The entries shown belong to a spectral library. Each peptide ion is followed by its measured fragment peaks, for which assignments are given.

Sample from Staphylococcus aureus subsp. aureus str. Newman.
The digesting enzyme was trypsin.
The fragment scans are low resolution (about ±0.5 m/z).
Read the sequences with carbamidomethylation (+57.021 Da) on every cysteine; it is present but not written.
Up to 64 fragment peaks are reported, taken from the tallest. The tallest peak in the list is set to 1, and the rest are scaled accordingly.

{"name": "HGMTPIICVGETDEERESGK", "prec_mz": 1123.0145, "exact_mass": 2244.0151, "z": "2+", "peaks": [[409.2, 0.13, "b4-H2O"], [427.3, 0.09, "b4"], [430.4, 0.15], [431.2, 0.08], [559.4, 0.07, "y5-NH3"], [577.5, 0.07], [583.5, 0.07], [594.4, 0.11], [637.4, 0.06, "b6"], [705.5, 0.13, "y6"], [706.5, 0.12], [750.6, 0.19, "b7"], [805.2, 0.09, "y14++"], [816.4, 0.08, "y7-H2O"], [817.5, 0.08, "y7-NH3"], [834.5, 0.37, "y7"], [835.5, 0.11, "y7 13C"], [892.6, 0.06, "b8-H2O"], [901.3, 0.09], [910.5, 0.26, "b8"], [911.2, 0.11], [949.6, 0.07, "y8"], [951.9, 0.08], [960.7, 0.27, "y17++"], [964.2, 0.15], [1009.6, 0.24, "b9"], [1026.1, 0.22, "y18++"], [1026.8, 0.30], [1046.0, 0.21], [1050.4, 0.48, "y9 or b19++"], [1054.8, 0.50, "y19++"], [1059.3, 1.00], [1093.8, 0.13], [1101.5, 0.23], [1105.5, 0.75], [1106.5, 0.23], [1114.2, 0.06, "precursor-H2O++"], [1179.7, 0.09, "y10"], [1195.7, 0.10, "b11"], [1218.8, 0.06, "y11-H2O"], [1236.8, 0.53, "y11"], [1237.8, 0.19, "y11 13C"], [1296.8, 0.07, "b12"], [1335.8, 0.22, "y12"], [1393.9, 0.07, "b13-H2O"], [1411.8, 0.26, "b13"], [1412.8, 0.20, "b13 13C"], [1413.7, 0.06], [1477.8, 0.11, "y13-H2O"], [1478.8, 0.11, "y13-H2O 13C"], [1495.9, 0.25, "y13"], [1496.9, 0.18, "y13 13C"], [1540.7, 0.11, "b14"], [1591.0, 0.06, "y14-H2O"], [1609.0, 0.17, "y14"], [1609.9, 0.08, "y14 13C"], [1670.0, 0.13, "b15"], [1691.0, 0.07], [1801.1, 0.11, "y16-H2O"], [1802.0, 0.07], [1819.1, 0.54, "y16"], [1820.1, 0.43, "y16 13C"], [1920.1, 0.15, "y17"], [1921.1, 0.12, "y17 13C"]]}
Posterior probability: 0.99

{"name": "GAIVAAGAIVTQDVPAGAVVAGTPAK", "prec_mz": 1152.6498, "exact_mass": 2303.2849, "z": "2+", "peaks": [[456.4, 0.05, "y5-NH3"], [473.4, 0.08, "y5"], [583.5, 0.04, "a8"], [593.4, 0.06, "b8-H2O"], [611.4, 0.16, "b8"], [643.5, 0.04, "y7"], [679.6, 0.05], [695.5, 0.05], [698.5, 0.06], [706.5, 0.06, "b9-H2O"], [724.6, 0.17, "b9"], [725.5, 0.05], [823.6, 0.21, "b10"], [824.6, 0.06, "b10 13C"], [870.6, 0.05, "y10"], [924.6, 0.06], [925.5, 0.08], [942.7, 0.05], [993.5, 0.09], [994.3, 0.16], [1021.1, 0.15], [1035.6, 0.12, "b12-NH3"], [1038.7, 1.00, "y12"], [1039.7, 0.54, "y12 13C"], [1044.4, 0.12], [1052.7, 0.09, "b12"], [1075.1, 0.07], [1112.8, 0.08], [1122.4, 0.05], [1135.3, 0.13], [1136.0, 0.05], [1137.7, 0.14, "y13"], [1138.8, 0.06, "y13 13C"], [1167.8, 0.05, "b13"], [1238.7, 0.06], [1248.9, 0.08, "b14-H2O"], [1249.9, 0.06], [1252.8, 0.25, "y14"], [1253.7, 0.20, "y14 13C"], [1266.8, 0.50, "b14"], [1267.7, 0.28, "b14 13C"], [1363.2, 0.08], [1363.9, 0.05], [1380.9, 0.14, "y15"], [1381.8, 0.12, "y15 13C"], [1463.7, 0.05], [1482.0, 0.34, "y16"], [1483.0, 0.55], [1518.3, 0.14], [1562.9, 0.09, "b18"], [1563.9, 0.06], [1581.3, 0.12], [1582.1, 0.19], [1661.9, 0.06, "b19"], [1663.1, 0.06, "b19 13C"], [1694.2, 0.05, "y18"], [1761.0, 0.11, "b20"], [1762.1, 0.13, "b20 13C"], [1823.3, 0.06], [1832.0, 0.05, "b21"], [1833.0, 0.06, "b21 13C"], [1890.3, 0.06], [1990.2, 0.06, "b23"], [1991.2, 0.08, "b23 13C"]]}
Posterior probability: 0.99

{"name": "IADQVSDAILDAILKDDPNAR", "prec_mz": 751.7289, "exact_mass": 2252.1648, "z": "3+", "peaks": [[244.2, 0.01], [300.2, 0.02], [315.2, 0.01], [343.2, 0.01], [414.3, 0.02], [428.3, 0.02, "b4"], [457.3, 0.09, "y4"], [458.3, 0.02, "y4 13C"], [499.3, 0.01], [509.4, 0.01], [510.3, 0.01], [527.2, 0.05, "b5"], [557.0, 0.03, "y10++"], [572.3, 0.02, "y5"], [614.4, 0.04], [646.3, 0.03], [671.1, 0.05, "y12++"], [678.9, 0.01], [684.8, 0.03], [687.3, 0.02, "y6"], [688.4, 0.01, "y6 13C"], [690.6, 0.02], [727.7, 0.06, "y13++"], [740.1, 0.02], [763.2, 0.02, "y14++"], [815.3, 0.02], [820.6, 0.14, "y15++"], [821.6, 0.02], [864.2, 1.00, "y16++"], [865.0, 0.11], [892.9, 0.03], [899.0, 0.03, "b17++"], [899.6, 0.02], [913.7, 0.42, "y17++"], [914.6, 0.07], [930.6, 0.03], [969.2, 0.05], [970.1, 0.01], [977.8, 0.08, "y18++"], [978.7, 0.03], [1017.8, 0.02], [1026.3, 0.04], [1035.4, 0.47, "y19++"], [1036.2, 0.06], [1061.9, 0.02], [1062.6, 0.01], [1070.9, 0.13, "y20++"], [1075.8, 0.02], [1270.9, 0.02], [1271.7, 0.01], [1369.9, 0.01]]}
Posterior probability: 0.99